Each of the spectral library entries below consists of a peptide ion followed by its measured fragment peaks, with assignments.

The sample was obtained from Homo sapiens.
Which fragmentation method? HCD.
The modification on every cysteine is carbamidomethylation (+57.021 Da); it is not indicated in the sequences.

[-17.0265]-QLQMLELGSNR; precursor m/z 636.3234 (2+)
122.081 6
175.118 4 y1
197.128 6 a2
225.122 7 b2
242.148 2 internal-LQ
243.132 5 internal-LE
264.978 2
272.131 2 y2-NH3
274.012 6
283.012 3
284.009 18
287.008 9
297.027 9
306.989 2
313.022 2
325.186 2 a3
353.181 100 b3
374.172 5 internal-MLE
376.195 7 y3
408.225 10
416.188 2 y4-NH3
433.157 2
433.214 38 y4
456.225 1 a4
484.222 32 b4
487.923 1
507.974 1
509.989 2
515.258 2 y9-H2O(2+)
515.939 2
546.298 40 y5
597.301 9 b5
657.326 5 y6-H2O
658.320 2 y6-NH3
675.339 61 y6
726.353 1 b6
728.446 1
788.423 37 y7
919.464 18 y8
1027.597 3
Confidence: near certain

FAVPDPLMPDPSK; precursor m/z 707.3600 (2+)
110.072 10
120.081 57 imm F
129.102 9 y1-H2O
130.087 8 y1-NH3
136.077 17
147.113 20 y1
155.082 9
183.149 11 internal-PL-CO
185.164 22
191.118 12 a2
201.123 22
211.146 8 internal-PL
213.087 28 internal-PD
215.138 7
219.113 100 b2
219.133 10
233.164 9
263.140 24
277.155 58
296.195 7
314.205 11
318.180 10 b3
331.196 33 y3
376.224 48
442.730 25 y8(2+)
445.240 11
543.278 41 y5
548.769 29 y10(2+)
554.263 27 internal-PDPLM
598.299 8 y11(2+)
674.317 10 y6
697.881 7
766.344 9
809.923 8
849.654 7
884.456 54 y8
999.467 8 y9
1096.533 73 y10
1097.516 26
1233.888 7
Confidence: near certain

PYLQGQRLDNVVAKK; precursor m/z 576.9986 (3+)
129.103 57 y1-H2O
130.087 15 y1-NH3
136.076 20 imm Y
147.113 23 y1
159.113 54
187.108 14
200.140 19 internal-AK
211.145 11
233.129 96 a2
239.095 8
249.160 9
251.151 12
261.124 59 b2
275.208 13 y2
285.010 9
326.208 13
346.246 15 y3
355.071 50
374.210 15 b3
536.283 8 b9(2+)
571.324 9 parent-NH3(3+)
593.313 18
593.806 11
601.342 7
614.363 27 y11(2+)
628.847 8
642.839 17 b11(2+)
658.425 9 y6
668.325 10
669.882 11 y12-NH3(2+)
678.393 35 y12(2+)
726.421 7 y13-NH3(2+)
734.935 100 y13(2+)
740.310 8
816.468 69 y14(2+)
871.929 15
974.407 8
1123.628 9
1194.671 12
1357.706 9
Confidence: near certain

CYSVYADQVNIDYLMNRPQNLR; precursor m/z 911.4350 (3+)
110.072 13
120.081 12
129.102 13
130.086 7
133.043 27 a1
136.076 30 imm Y
147.113 10
175.119 18 y1
177.102 10
193.097 10
205.097 21
221.091 8
227.102 7
233.091 8
246.127 11
249.123 7
279.078 9
296.106 94 a2
324.101 42 b2
393.122 65 b3-H2O
411.133 42 b3
464.201 8
492.190 22 b4-H2O
627.362 9 y5
652.848 45 y10(2+)
823.923 16 y13(2+)
863.428 10
873.459 16 y14(2+)
928.983 12 y15-NH3(2+)
937.488 46 y15(2+)
976.507 9
995.001 31 y16(2+)
1030.522 60 y17(2+)
1047.544 13
1103.545 8 y18-NH3(2+)
1112.052 100 y18(2+)
1128.514 7
1161.585 23 y19(2+)
1205.104 49 y20(2+)
1386.727 10
Confidence: near certain

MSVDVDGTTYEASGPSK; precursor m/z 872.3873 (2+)
104.053 18 imm M
110.072 37
129.102 58 y1-H2O
130.087 32 y1-NH3
136.076 41 imm Y
147.113 56 y1
201.087 21 internal-EA
201.124 21
215.139 21
219.080 48 b2
261.155 17
300.137 48 b3-H2O
302.134 43 internal-SVD
314.135 47
385.174 19
433.175 48 b4
475.250 46 y5
546.291 36 y6
701.332 17
750.841 39
780.337 19
824.684 40
830.380 18
867.057 69
867.386 63
867.723 50
939.438 42 y9
1053.482 42
1084.481 19
1097.500 63 y11
1115.507 37
1116.526 65
1149.564 17
1179.010 38
1187.538 36
1195.515 20 y12-NH3
1212.527 100 y12
1311.607 20 y13
1312.603 20 y13 M+1
1427.621 36
Confidence: near certain

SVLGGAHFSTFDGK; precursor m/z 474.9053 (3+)
110.071 9 imm H
114.090 5
120.081 9 imm F
129.102 13 y1-H2O
130.086 4 y1-NH3
141.101 4
147.113 13 y1
159.113 100 a2
171.112 4 internal-LG
175.119 3
185.164 4
186.124 3 y2-H2O
187.108 26 b2
201.123 4
204.134 31 y2
228.134 7 internal-LGG
260.112 5
271.178 4
295.153 5
319.161 7 y3
323.146 4 internal-GGAH
408.237 7
436.232 7
446.707 3
466.231 5 y4
469.723 11 y8(2+)
533.753 6 y10(2+)
553.260 4 y11-H2O(2+)
562.261 38 y11(2+)
567.279 3 y5
583.307 5
618.804 49 y12(2+)
654.314 10 y6
766.488 3
801.373 17 y7
920.409 7
938.456 5
1033.479 10
1123.530 5 y11
1244.443 3
Confidence: near certain